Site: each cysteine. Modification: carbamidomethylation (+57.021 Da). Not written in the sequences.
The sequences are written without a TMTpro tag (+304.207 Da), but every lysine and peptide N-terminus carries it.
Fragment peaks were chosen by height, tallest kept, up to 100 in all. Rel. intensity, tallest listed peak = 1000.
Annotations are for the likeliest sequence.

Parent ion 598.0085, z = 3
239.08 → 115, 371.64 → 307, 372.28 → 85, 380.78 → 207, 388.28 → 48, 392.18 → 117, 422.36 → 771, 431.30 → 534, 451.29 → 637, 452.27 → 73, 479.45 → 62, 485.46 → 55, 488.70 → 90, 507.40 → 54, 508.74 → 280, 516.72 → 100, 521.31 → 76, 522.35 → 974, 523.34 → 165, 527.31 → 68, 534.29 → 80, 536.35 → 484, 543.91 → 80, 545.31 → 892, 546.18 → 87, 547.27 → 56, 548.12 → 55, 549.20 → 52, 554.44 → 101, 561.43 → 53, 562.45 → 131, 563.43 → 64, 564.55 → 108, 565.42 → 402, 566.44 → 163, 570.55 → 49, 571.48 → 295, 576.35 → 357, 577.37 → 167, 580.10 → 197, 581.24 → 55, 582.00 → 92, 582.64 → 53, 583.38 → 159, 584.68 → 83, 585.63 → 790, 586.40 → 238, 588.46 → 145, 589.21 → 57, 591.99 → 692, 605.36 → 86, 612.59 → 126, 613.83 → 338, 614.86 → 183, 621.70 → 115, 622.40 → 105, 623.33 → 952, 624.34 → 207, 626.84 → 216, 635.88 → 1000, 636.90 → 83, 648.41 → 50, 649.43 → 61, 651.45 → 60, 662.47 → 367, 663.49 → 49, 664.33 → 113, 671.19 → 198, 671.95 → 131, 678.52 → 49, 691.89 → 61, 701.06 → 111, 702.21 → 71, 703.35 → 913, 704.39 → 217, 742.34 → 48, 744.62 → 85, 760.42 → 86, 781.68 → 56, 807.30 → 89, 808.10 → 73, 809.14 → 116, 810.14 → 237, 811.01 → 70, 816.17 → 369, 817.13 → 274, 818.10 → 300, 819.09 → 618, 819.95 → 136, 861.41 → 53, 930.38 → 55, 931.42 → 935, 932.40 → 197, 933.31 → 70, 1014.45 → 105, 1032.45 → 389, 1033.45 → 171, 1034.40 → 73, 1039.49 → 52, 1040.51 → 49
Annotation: 451.29 = y1+ +K; 522.35 = y2+ +A; 623.33 = y3+ +T; 760.42 = y4+ +H; 380.78 = y4++; 861.41 = y5+ +T; 431.30 = y5++; 488.70 = y6++ +D; 545.31 = y7++ +I; 701.06 = y10++ +PVD; 392.18 = b1+ +S; 703.35 = b4+ +PVD; 931.42 = b6+ +ID; 1032.45 = b7+ +T; 516.72 = b7++; 585.63 = b8++ +H; 635.88 = b9++ +T; 605.36 = y3-H2O+; 1014.45 = b7-H2O+; 576.35 = b8-H2O++; 626.84 = b9-H2O++; 662.47 = b10-H2O++; 591.99 = parent-H2O+++; 452.27 = y1+ M+1; 523.34 = y2+ M+1; 624.34 = y3+ M+1; 704.39 = b4+ M+1; 932.40 = b6+ M+1; 1033.45 = b7+ M+1
Best match: SPVDIDTHTAK, 99%
Monoisotopic mass: 1791.0024 Da
Matched intensity: 54%
Bonds covered: 8 of 10
Species: Homo sapiens
Residues whose order the peaks leave open: P2-D4

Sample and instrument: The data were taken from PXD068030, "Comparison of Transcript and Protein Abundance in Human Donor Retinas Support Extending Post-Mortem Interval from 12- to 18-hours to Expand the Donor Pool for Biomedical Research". Source organism: Homo sapiens. Conditions of this sample: material: retina (macular punch inferior to fovea); mixed in multiplex: post-mortem interval 12 h and 18 h, 7 donors; fraction: high pH fraction 23% acetonitrile. enzyme=trypsin. Measured on Orbitrap Eclipse (CID). Fragment m/z values are accurate only to about 0.5.